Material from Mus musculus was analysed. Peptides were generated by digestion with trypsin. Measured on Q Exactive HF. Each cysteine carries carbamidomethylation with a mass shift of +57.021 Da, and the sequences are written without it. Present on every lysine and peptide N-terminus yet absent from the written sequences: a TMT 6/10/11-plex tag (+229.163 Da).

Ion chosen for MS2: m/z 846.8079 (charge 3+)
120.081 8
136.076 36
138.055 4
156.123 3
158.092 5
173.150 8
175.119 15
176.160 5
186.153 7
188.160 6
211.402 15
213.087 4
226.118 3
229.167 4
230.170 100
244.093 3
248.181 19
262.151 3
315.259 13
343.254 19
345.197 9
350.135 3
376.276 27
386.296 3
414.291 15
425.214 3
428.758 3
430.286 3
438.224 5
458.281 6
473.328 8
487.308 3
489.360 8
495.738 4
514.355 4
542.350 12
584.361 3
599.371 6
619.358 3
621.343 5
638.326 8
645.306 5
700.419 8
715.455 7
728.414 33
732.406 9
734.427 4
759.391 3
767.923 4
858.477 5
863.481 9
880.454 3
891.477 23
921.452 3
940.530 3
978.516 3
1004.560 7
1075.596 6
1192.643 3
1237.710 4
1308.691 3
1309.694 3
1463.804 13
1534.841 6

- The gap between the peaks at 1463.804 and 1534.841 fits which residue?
  Gap of 71.037 observed, consistent with residue mass 71.037 for alanine (A).

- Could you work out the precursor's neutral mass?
  That works out to 2537.402 Da: (m/z − 1.00728) × 3.

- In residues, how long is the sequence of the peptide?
  Number of residues: 18.

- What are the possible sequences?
  LAQGEYIAPEKIENVYSR
Conf.: 0.99
Could also be: none found

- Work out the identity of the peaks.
  136.076: imm. Y, 158.092: y1-NH3, 175.119: y1, 230.170: whole tag, 244.093: int(EN), 262.151: y2, 315.259: a1, 343.254: b1, 350.135: int(GEY), 386.296: a2, 414.291: b2, 425.214: y3, 487.308: int(EK), 514.355: a3, 542.350: b3, 584.361: int(PEK), 599.371: b4, 619.358: y8²⁺, 638.326: y5, 700.419: a5, 728.414: b5, 732.406: y10²⁺, 767.923: y11²⁺, 863.481: a6, 880.454: y7, 891.477: b6, 940.530: int(PEKIEN), 1004.560: b7, 1075.596: b8, 1237.710: y8, 1463.804: y10, 1534.841: y11

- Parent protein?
  Long-chain-fatty-acid--CoA ligase 5 (Acsl5, Q8JZR0), residues 547 to 564.